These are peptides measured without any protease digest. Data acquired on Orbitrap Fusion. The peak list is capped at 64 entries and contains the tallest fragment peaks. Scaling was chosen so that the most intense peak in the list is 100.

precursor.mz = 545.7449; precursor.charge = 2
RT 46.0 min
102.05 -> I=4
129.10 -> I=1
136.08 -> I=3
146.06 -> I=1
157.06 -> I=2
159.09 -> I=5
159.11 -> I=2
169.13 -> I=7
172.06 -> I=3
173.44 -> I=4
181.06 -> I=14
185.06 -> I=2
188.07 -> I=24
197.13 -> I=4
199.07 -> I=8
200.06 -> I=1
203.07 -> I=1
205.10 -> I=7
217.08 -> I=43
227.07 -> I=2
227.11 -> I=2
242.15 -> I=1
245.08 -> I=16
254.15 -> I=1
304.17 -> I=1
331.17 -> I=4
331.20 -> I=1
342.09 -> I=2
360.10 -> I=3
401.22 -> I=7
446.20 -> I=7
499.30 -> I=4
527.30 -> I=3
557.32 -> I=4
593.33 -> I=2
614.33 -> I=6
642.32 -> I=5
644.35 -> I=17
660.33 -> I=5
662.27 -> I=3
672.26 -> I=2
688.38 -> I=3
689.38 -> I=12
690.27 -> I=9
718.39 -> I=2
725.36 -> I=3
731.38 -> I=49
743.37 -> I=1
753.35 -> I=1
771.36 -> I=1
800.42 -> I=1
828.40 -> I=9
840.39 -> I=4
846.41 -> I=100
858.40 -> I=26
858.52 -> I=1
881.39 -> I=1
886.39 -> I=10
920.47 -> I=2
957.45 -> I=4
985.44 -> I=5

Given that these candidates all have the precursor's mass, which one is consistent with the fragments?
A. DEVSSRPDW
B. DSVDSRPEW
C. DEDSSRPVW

DEDSSRPVW, listed as C.

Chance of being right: 99%
Fragment assignments:
- 102.05: E immonium
- 159.09: W immonium
- 169.13: int(PV-CO)
- 185.06: int(DS-H2O)
- 197.13: int(PV)
- 203.07: int(DS)
- 205.10: y(1)
- 217.08: a(2)
- 227.07: b(2)-H2O
- 245.08: b(2)
- 304.17: y(2)
- 331.17: int(SSR)
- 342.09: b(3)-H2O
- 360.10: b(3)
- 401.22: y(3)
- 446.20: int(DSSR)
- 557.32: y(4)
- 644.35: y(5)
- 662.27: a(6)
- 672.26: b(6)-H2O
- 690.27: b(6)
- 731.38: y(6)
- 828.40: y(7)-H2O
- 846.41: y(7)
- 858.40: a(8)
- 886.39: b(8)
- 957.45: y(8)-H2O